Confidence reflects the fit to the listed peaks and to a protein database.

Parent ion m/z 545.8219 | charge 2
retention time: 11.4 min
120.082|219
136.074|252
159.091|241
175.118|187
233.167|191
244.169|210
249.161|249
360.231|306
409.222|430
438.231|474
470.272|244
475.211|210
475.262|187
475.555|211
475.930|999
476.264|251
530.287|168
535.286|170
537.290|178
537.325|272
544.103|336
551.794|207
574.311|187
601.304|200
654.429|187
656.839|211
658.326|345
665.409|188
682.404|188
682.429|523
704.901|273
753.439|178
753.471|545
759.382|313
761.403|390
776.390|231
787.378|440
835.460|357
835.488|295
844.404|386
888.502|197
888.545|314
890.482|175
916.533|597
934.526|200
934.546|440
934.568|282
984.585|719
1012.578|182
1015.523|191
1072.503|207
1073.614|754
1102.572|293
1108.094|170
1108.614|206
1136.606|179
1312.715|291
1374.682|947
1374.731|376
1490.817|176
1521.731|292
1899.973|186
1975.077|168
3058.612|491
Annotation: 175.12 [y1 +R] | 409.22 [y3 +AY] | 835.46 [y7] | 934.53 [y8 +V] | 682.43 [b6] | 753.47 [b7 +A] | 916.53 [b8 +Y] | 233.17 [b4-NH3(2+)] | 665.41 [b6-NH3] | 654.43 [a6] | 136.07 [imm Y]
Matches:
1. RVLLAEAYR 0.98
Modified residues: none
Chemical formula: C49H83N15O13
Explained intensity: 19%
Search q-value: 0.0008
Neutral mass: 1089.629 Da
Order taken from the database: L3-E6

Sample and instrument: The peptides come from proteins digested with trypsin. The peptides were measured on Q Exactive HF.